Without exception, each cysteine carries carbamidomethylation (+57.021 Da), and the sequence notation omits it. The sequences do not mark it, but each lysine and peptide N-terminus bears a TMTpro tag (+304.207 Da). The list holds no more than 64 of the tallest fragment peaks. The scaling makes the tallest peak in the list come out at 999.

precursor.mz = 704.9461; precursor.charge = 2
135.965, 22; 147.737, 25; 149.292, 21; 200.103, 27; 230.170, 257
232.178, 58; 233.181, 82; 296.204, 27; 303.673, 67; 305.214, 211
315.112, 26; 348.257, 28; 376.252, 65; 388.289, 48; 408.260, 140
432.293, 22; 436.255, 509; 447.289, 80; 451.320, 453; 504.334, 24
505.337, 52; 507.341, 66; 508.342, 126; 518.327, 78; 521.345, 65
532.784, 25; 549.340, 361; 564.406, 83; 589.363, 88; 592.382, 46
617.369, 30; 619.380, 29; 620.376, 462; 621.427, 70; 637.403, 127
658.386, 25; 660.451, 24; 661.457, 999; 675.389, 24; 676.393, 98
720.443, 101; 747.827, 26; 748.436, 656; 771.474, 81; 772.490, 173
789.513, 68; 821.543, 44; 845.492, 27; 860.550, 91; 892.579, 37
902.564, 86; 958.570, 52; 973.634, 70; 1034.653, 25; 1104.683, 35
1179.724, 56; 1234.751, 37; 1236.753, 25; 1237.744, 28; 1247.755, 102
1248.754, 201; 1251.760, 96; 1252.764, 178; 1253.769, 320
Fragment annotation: 200.103 int AQ, 305.214 tag ion, 408.260 a1, 436.255 b1, 451.320 y1, 521.345 a2, 549.340 b2, 564.406 y2, 592.382 a3, 620.376 b3, 661.457 y3, 720.443 a4, 748.436 b4, 772.490 y4-NH3, 789.513 y4, 845.492 b5, 860.550 y5, 958.570 b6, 973.634 y6
Proposed peptide: MLAQPLK, 99%
Elemental formula: C52[13C]14H115N11[15N]4O15S
Calculated monoisotopic mass: 1407.8769 Da
Explained intensity: 60%
Bonds covered: 6 of 6
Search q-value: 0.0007
Protein's organism: Homo sapiens
Measured neutral mass: 1407.878 Da

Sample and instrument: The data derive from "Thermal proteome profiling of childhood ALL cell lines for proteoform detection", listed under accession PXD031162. The sample was sourced from Homo sapiens. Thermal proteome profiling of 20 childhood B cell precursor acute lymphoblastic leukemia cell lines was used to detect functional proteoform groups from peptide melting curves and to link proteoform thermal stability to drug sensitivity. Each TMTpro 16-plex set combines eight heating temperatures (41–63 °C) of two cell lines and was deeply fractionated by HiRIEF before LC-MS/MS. Sample details: material: cells; health: childhood B cell precursor acute lymphoblastic leukemia; extract: soluble protein after heat treatment; fraction: 56. Digestion enzyme: trypsin. The measurements used Q Exactive HF as the mass spectrometer and HCD for fragmentation.